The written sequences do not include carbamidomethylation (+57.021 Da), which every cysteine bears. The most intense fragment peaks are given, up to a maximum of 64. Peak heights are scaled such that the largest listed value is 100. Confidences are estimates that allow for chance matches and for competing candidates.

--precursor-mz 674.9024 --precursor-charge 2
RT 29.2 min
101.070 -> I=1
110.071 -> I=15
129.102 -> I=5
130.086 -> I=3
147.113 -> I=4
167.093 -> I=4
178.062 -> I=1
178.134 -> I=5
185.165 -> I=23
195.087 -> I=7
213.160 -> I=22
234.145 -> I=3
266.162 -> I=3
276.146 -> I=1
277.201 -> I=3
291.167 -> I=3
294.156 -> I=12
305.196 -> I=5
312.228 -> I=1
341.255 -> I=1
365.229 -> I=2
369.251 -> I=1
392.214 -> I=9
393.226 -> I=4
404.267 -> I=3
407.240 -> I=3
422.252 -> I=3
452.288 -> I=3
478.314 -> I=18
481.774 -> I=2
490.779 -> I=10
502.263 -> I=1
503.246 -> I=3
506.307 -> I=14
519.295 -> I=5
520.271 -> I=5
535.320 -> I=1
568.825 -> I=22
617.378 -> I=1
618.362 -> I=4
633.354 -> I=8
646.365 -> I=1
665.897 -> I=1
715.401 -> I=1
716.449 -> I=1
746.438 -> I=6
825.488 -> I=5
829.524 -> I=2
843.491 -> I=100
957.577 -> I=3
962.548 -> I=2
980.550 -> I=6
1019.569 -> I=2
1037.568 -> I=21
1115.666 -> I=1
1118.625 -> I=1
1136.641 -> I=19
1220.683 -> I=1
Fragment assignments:
m/z 147.113: y1
m/z 234.145: y2
m/z 291.167: y3
m/z 392.214: y4
m/z 520.271: y5
m/z 633.354: y6
m/z 746.438: y7
m/z 843.491: y8
m/z 422.252: y8++
m/z 980.550: y9
m/z 490.779: y9++
m/z 1037.568: y10
m/z 519.295: y10++
m/z 1136.641: y11
m/z 568.825: y11++
m/z 618.362: y12++
m/z 213.160: b2
m/z 312.228: b3
m/z 369.251: b4
m/z 506.307: b5
m/z 716.449: b7
m/z 829.524: b8
m/z 957.577: b9
m/z 1115.666: b11
m/z 129.102: y1-H2O
m/z 130.086: y1-NH3
m/z 502.263: y5-H2O
m/z 503.246: y5-NH3
m/z 825.488: y8-H2O
m/z 962.548: y9-H2O
m/z 481.774: y9-H2O++
m/z 1019.569: y10-H2O
m/z 1118.625: y11-H2O
m/z 185.165: a2
m/z 341.255: a4
m/z 478.314: a5
m/z 665.897: precursor-H2O++
m/z 167.093: int. GH-CO
m/z 195.087: int. GH
m/z 294.156: int. VGH
m/z 393.226: int. VVGH
m/z 452.288: int. PLLQ
m/z 101.070: imm Q
m/z 110.071: imm H
What it could be:
* IVVGHPLLQTGSK | 99%
PTMs: none; Monoisotopic mass: 1347.7874 Da; Share of listed intensity explained: 92%; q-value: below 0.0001; Protein: Sorting nexin-3 (SMACR_12098, A0A8S8ZN66); Precursor neutral mass: 1347.790 Da; Order not fixed by the main ion series: none

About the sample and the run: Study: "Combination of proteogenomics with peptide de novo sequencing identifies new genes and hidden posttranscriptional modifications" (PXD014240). organism=Sordaria macrospora. Recorded for this sample: strain: R19027 (wild type); genotype: wild type; genome: PRJNA391581; material: mycelium; time: 7 days; medium: BMM liquid medium; method: trypsin digestion, pH 8. Proteolysis: trypsin.